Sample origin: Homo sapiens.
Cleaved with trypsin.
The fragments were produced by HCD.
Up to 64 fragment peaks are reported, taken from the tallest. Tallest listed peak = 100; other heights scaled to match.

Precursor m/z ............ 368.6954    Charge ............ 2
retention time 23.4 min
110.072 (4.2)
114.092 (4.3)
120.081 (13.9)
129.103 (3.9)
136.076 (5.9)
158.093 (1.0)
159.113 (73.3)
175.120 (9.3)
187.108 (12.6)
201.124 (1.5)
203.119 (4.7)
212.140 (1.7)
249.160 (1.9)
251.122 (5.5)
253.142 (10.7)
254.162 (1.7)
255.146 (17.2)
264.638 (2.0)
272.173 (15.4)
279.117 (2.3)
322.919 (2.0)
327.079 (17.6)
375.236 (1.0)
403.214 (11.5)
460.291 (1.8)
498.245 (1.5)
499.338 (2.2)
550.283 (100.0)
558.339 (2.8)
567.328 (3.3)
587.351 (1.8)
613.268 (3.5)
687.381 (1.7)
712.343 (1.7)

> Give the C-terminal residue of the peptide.
Arginine, i.e. R.

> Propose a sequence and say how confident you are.
SVFMPR
Confidence: good, 95%
Other contenders: n/a

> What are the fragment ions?
  120.081 immonium F
  158.093 y1-NH3
  159.113 a2
  175.120 y1
  187.108 b2
  251.122 int FM-CO
  254.162 y2-H2O
  255.146 y2-NH3
  272.173 y2
  279.117 int FM
  403.214 y3
  550.283 y4

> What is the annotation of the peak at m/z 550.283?
The peak at m/z 550.283 belongs to y4, i.e. the last 4 residues (FMPR), charge 1+.

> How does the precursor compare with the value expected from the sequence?
The calculated m/z equals 368.6942; accordingly, the error equals +3.3 ppm.